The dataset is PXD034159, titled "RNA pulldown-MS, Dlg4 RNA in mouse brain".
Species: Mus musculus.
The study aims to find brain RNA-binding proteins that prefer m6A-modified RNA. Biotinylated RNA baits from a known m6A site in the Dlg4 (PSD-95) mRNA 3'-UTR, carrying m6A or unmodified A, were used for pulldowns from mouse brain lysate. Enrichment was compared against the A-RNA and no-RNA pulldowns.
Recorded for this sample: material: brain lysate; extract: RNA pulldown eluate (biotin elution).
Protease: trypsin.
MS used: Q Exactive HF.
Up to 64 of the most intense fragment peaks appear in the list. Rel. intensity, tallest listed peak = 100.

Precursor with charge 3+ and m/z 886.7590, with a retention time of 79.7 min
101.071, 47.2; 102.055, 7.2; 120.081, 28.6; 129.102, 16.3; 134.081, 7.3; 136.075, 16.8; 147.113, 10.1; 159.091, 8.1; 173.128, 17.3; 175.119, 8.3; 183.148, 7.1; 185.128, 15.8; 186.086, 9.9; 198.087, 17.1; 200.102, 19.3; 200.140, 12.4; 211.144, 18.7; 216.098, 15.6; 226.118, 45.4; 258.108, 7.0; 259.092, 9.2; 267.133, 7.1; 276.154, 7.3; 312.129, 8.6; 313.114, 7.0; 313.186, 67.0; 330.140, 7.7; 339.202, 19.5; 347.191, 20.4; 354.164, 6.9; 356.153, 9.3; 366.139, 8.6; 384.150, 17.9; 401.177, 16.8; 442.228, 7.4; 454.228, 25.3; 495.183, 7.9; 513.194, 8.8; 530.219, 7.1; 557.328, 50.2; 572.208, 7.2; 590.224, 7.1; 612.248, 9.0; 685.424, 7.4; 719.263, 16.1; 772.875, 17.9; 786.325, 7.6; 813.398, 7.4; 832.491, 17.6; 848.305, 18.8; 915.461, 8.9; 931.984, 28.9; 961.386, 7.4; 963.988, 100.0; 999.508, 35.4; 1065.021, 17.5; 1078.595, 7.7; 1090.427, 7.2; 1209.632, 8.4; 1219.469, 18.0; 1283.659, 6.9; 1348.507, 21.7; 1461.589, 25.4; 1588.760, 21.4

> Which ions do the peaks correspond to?
- y16++, 963.99
- y5, 557.33
- imm Q, 101.07
- int PQ, 226.12
- y17++, 999.51
- y16-CH4SO++, 931.98
- imm F, 120.08
- int PQID, 454.23
- y13, 1588.76
- y3, 347.19
- int PQI, 339.20
- int PI, 211.14
- b5-NH3, 384.15
- y7, 832.49
- y18++, 1065.02
- b3-H2O, 198.09
- imm Y, 136.08
- b5, 401.18
- y1-H2O, 129.10
- int IA, 185.13
- b3, 216.10
- y1, 147.11
- int NA, 186.09
- y15++, 915.46
- b6-NH3, 513.19
- b4-H2O, 312.13
- y10, 1209.63
- b4, 330.14
- y9, 1078.60
- y6, 685.42
- y2, 276.15
- imm E, 102.06
- b6, 530.22
- int PI-CO, 183.15
- b4-NH3, 313.11

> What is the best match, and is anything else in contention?
#1 GGTNAEMAPQIDYTMM[+15.9949]VFKPIAEK: very likely
#2 GGTNAEMAPQIDYTM[+15.9949]MVFKPIAEK: long shot
The doubt is over which residue is modified.

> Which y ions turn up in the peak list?
y1, y2, y3, y5, y6, y7, y9, y10, y13, y15, y16, y17 and y18.

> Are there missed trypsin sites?
Count: 0.